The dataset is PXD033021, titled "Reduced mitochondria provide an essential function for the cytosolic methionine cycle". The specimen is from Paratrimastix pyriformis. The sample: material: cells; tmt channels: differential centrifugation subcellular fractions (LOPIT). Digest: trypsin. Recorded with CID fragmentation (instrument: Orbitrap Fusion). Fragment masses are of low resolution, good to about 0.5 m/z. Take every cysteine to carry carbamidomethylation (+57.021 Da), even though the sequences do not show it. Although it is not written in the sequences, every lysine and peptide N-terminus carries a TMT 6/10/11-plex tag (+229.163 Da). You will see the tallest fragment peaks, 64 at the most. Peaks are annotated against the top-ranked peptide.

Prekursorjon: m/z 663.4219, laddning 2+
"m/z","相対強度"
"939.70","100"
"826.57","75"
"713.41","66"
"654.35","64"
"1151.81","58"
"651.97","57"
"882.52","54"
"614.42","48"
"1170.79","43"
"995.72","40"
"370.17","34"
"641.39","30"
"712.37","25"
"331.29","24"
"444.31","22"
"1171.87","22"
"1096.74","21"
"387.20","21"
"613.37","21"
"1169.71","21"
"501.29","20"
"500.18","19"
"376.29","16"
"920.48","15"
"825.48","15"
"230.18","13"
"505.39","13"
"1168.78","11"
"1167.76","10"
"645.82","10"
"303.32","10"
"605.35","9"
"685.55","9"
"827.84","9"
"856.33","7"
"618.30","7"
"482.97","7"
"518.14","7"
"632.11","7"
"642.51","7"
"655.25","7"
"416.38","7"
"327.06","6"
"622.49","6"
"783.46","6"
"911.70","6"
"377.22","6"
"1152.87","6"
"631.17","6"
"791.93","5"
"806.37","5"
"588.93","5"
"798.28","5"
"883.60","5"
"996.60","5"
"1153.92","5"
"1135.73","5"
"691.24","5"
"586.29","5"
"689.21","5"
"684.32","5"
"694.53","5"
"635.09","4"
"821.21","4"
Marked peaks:
ion	m/z
a1	303.32
b1	331.29
y3-17	370.17
y3	387.20
a2	416.38
b2	444.31
y4	500.18
b3	501.29
y5	613.37
b4	614.42
parent-18(2+)	654.35
y6-18	694.53
y6	712.37
b5	713.41
y7	825.48
b6	826.57
y8	882.52
y8+i	883.60
a7	911.70
b7	939.70
y9	995.72
y9+i	996.60
b9	1151.81
b9+i	1152.87
Shortlist:
#1 TLGLVLLPDR: confident
Mass error: +0.8 ppm | Backbone bonds with an ion: 8 of 9 | Source protein: F-box domain-containing protein (PAPYR_6112, A0ABQ8UFX7) | Protein positions: 140-149 | Species: Paratrimastix pyriformis | Residues whose order the peaks leave open: P8-D9